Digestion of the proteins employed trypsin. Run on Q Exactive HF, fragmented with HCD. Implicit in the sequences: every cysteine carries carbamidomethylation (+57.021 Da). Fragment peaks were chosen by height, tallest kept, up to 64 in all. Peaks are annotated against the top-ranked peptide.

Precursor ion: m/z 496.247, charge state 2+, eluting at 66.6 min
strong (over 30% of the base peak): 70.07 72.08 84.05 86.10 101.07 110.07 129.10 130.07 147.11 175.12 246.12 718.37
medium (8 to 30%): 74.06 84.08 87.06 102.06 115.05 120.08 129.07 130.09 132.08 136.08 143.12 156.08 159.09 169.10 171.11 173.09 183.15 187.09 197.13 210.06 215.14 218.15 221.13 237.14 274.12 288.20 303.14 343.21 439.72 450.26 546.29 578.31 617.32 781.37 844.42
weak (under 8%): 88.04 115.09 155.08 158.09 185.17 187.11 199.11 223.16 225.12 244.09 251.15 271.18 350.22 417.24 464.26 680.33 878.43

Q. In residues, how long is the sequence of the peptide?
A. 8 residues.

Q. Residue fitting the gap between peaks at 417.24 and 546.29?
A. The difference is 129.05, which corresponds to glutamate (E), residue mass 129.04.

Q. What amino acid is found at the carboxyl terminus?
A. R (arginine).

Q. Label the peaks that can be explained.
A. 175.12 is y1 +R; 288.20 is y2 +L; 417.24 is y3 +E; 546.29 is y4 +E; 617.32 is y5 +A; 718.37 is y6 +T; 274.12 is b2 +SW; 158.09 is y1-NH3; 271.18 is y2-NH3; 246.12 is a2; 74.06 is immonium T; 84.05 is immonium E-H2O; 86.10 is immonium L/I; 102.06 is immonium E; 159.09 is immonium W

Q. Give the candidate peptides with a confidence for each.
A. SWTAEELR (confidence 0.99)

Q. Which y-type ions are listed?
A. y1, y2, y3, y4, y5 and y6.